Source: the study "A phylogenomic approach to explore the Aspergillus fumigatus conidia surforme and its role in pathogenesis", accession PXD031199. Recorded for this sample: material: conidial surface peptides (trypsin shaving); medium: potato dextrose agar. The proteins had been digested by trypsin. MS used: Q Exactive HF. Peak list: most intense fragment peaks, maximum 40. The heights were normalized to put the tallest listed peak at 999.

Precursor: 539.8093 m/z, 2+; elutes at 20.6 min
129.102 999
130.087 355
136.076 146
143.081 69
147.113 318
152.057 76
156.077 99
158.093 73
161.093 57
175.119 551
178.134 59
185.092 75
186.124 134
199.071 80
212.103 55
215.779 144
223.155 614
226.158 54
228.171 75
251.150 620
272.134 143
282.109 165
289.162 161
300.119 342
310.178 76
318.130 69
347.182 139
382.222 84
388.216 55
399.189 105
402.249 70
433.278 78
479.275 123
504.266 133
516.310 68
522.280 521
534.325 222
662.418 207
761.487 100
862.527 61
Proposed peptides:
  [Acetyl]-SSTVKTTGKK (99%)
Mods: acetylation on the N-terminus | Chemical formula: C45H83N13O17 | Share of listed intensity explained: 40% | Backbone bonds with an ion: 6 of 9 | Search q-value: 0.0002 | Precursor neutral mass: 1077.604 Da
Peak identities: 129.102 y1-18, 130.087 y1-17, 147.113 y1, 199.071 b2-18, 300.119 b3-18, 318.130 b3, 388.216 int. KTTG, 399.189 b4-18, 433.278 y4, 516.310 y5-18, 534.325 y5, 662.418 y6, 761.487 y7, 862.527 y8